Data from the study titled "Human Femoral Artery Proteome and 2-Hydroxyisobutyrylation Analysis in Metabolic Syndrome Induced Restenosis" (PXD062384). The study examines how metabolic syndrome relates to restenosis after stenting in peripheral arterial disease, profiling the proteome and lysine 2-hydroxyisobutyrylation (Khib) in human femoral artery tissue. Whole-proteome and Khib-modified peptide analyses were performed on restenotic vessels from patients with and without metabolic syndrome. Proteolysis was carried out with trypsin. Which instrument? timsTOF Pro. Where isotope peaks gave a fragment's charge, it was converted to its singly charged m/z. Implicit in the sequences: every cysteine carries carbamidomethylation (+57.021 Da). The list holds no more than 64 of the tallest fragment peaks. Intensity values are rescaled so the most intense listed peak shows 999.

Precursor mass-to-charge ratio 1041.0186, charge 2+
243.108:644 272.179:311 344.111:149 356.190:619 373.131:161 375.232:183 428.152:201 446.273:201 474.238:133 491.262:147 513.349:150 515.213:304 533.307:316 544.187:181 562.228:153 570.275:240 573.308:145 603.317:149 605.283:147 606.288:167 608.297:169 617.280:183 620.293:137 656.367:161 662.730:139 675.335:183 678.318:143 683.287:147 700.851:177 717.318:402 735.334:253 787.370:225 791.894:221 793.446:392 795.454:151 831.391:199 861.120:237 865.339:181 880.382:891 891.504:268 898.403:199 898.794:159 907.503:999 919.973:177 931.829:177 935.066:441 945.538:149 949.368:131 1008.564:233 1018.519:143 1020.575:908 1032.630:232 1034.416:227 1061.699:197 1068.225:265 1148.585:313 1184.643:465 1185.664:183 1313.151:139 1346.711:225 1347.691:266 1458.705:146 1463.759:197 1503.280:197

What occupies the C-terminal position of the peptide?
Arginine, symbol R.

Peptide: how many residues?
Residue count: 17.

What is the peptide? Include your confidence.
NQLYESYYLNFISAISR
How sure: confident, 99%

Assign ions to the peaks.
y8 = 907.503 | y9 = 1020.575 | b7-H2O = 880.382 | b2 = 243.108 | b3 = 356.190 | b6-H2O = 717.318 | y7 = 793.446 | y5 = 533.307 | b6 = 735.334 | y11 = 1346.711 | y4 = 446.273 | b7 = 898.403 | y3 = 375.232 | y15 2+ = 919.973

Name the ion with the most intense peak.
m/z 907.503: y8, the last 8 residues (NFISAISR), charge 1+.

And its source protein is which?
Sec1 family domain-containing protein 1 (SCFD1, Q8WVM8), residues 108 to 124.

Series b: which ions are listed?
b2, b3, b6 and b7.

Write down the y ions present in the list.
y3, y4, y5, y7, y8, y9, y11 and y15.